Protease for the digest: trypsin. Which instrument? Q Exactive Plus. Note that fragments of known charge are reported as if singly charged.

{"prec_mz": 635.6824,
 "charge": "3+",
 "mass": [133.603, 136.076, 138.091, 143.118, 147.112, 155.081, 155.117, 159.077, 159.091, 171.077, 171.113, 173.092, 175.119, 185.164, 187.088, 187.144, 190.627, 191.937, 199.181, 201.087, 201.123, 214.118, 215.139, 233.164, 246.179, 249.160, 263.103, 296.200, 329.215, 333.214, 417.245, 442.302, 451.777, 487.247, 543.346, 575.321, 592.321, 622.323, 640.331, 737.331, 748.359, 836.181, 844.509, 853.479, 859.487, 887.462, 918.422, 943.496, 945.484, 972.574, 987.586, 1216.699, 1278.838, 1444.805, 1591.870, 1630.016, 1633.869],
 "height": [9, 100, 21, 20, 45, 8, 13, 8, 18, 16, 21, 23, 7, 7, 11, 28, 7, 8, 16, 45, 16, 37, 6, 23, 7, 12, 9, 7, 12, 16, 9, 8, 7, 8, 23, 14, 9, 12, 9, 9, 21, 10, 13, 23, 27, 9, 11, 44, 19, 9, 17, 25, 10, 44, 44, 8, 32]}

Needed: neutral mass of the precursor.
A neutral mass of 1904.025 Da follows from (m/z − 1.00728) × 3.

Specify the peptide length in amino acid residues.
Peptide length = 16 residues.

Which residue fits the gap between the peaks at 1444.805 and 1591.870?
A residue mass of 147.068, that of phenylalanine (F), matches the observed gap of 147.065.

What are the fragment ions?
175.12: y1+, 417.25: y3+, 859.49: y7+, 987.59: y8+, 1216.70: y10+, 1444.81: y12+, 1591.87: y13+, 201.09: b2+, 173.09: a2+

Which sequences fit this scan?
- AELFLDTQKESIILER (confidence 0.99)

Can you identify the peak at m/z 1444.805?
At m/z 1444.805: y12+, corresponding to the last 12 residues (LDTQKESIILER), charge 1+.

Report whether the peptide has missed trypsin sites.
1 (after K9).